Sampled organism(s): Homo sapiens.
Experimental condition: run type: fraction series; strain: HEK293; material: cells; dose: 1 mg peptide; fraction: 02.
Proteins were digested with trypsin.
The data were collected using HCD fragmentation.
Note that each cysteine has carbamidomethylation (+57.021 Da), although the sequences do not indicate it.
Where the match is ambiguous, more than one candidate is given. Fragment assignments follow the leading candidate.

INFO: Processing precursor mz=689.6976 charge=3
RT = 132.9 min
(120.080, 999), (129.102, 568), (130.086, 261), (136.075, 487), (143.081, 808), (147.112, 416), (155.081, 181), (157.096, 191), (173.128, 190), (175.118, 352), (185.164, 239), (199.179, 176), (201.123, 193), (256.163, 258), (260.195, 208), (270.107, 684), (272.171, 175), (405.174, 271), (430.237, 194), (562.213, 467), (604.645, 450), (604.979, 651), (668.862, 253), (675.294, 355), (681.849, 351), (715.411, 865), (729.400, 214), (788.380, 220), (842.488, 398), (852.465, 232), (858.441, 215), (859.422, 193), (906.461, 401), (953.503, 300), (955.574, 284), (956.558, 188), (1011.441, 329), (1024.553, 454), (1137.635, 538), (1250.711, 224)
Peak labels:
- y(1)+, 147.112
- y(2)+, 260.195
- y(6)+, 715.411
- y(7)+, 852.465
- y(9)+, 1024.553
- y(10)+, 1137.635
- y(11)+, 1250.711
- y(16)++, 906.461
- y(16)+++, 604.645
- b(1)+, 143.081
- b(2)+, 256.163
- y(1)-H2O+, 129.102
- y(1)-NH3+, 130.086
- int PGD, 270.107
- int PGDYE, 562.213
- int PGDYEI, 675.294
- imm Y, 136.075
- y(16)+++ isotope, 604.979
Putative peptide: (carb)-VLPGDYEILATHPTWALK (0.99)
Error: -6.1 ppm
Share of listed intensity explained: 58%
Bonds covered: 9 of 17
Precursor neutral mass: 2066.071 Da
Order not shown by the fragments: P3-E7, A10-T11, P13-A16